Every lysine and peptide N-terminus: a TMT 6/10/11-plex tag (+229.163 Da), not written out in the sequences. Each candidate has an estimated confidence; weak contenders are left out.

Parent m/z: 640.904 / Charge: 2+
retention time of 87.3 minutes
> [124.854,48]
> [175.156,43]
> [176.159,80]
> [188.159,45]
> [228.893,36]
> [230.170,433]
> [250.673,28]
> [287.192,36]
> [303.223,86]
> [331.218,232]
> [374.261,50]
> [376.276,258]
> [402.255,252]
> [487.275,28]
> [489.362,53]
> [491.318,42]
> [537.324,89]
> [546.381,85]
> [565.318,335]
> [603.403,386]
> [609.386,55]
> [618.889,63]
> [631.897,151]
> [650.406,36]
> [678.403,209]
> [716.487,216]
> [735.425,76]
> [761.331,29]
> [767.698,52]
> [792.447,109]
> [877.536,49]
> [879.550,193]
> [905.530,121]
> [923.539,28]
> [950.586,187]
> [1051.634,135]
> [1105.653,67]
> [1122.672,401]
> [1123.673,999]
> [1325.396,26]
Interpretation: TAYLGGIK - almost certain
Share of listed intensity explained: 62%
Source protein: 3-hydroxyacyl-[acyl-carrier-protein] dehydratase (fabZ, A0A0D6U5M7)
Protein positions: 88-95
Order not shown by the fragments: none
Ions assigned: 230.170 = tag ion, 303.223 = a(1), 331.218 = b(1), 374.261 = a(2), 376.276 = y(1), 402.255 = b(2), 489.362 = y(2), 537.324 = a(3), 546.381 = y(3), 565.318 = b(3), 603.403 = y(4), 631.897 = p-H2O 2+, 650.406 = a(4), 678.403 = b(4), 716.487 = y(5), 735.425 = b(5), 792.447 = b(6), 877.536 = a(7), 879.550 = y(6), 905.530 = b(7), 950.586 = y(7)

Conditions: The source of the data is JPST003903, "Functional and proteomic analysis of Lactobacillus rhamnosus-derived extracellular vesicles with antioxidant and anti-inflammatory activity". Taxon: Lacticaseibacillus rhamnosus. Sample conditions: strain: BS-Pro-8 (KCTC 15876BP); material: bacterial vesicles (extracellular vesicles and cell-derived vesicles, pooled); method: TMT 6-plex, nano-LC C18, Orbitrap Exploris 480; tmt channels: extracellular vesicles and cell-derived vesicles. The protease here was trypsin. Fragmentation type: HCD.